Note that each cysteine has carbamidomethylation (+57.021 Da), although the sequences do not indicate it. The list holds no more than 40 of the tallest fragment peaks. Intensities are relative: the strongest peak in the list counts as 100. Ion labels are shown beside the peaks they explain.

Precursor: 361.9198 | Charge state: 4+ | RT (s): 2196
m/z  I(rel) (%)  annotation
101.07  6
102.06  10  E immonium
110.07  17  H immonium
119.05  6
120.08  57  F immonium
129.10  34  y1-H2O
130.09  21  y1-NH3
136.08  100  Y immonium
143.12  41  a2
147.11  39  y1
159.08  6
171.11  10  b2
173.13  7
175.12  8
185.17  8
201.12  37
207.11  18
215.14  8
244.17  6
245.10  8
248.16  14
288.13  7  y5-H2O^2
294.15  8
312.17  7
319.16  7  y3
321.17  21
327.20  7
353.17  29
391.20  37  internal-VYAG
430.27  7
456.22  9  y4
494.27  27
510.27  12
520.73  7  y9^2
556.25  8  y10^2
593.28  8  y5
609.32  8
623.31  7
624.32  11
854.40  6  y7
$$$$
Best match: AVYAGENFHHGDK
Chance of being right: 99%
Chemical formula: C64H89N19O20
Theoretical neutral mass: 1443.6531 Da
Backbone bonds with an ion: 8 of 12
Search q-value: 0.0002
Order not fixed by the main ion series: A1-V2, G5-E6, N7-F8, G11-D12

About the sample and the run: Digestion protease: trypsin. Fragmentation = HCD.